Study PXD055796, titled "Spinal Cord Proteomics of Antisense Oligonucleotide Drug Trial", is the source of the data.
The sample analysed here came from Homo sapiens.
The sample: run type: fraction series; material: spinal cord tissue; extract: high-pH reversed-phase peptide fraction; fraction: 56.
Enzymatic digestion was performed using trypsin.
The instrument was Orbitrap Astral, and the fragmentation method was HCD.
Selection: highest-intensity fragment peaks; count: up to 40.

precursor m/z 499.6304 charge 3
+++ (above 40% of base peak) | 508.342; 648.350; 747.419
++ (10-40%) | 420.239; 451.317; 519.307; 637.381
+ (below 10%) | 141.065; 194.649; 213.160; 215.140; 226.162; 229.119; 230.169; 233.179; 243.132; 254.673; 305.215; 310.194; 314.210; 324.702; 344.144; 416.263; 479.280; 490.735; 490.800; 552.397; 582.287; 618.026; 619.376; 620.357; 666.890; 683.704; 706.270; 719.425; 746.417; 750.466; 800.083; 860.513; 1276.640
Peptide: (+304.21)-DVEVLEGK(+304.21) (high, 99%)
Calculated monoisotopic mass: 1495.8743 Da
Error: -3.3 ppm
Bond coverage: 7 of 7
From protein: Ankyrin-2 (ANK2, Q01484)
Observed mass: 1495.869 Da
Stretches of unproven order: none
Fragment matches: 451.317 -> y1, 226.162 -> y1^2+, 508.342 -> y2, 254.673 -> y2^2+, 637.381 -> y3, 750.466 -> y4, 420.239 -> b1, 519.307 -> b2, 648.350 -> b3, 747.419 -> b4, 619.376 -> y3-H2O, 416.263 -> y5-H2O^2+, 620.357 -> a3, 719.425 -> a4, 213.160 -> internal VL, 215.140 -> internal LE-CO, 229.119 -> internal VE, 243.132 -> internal LE, 305.215 -> tag ion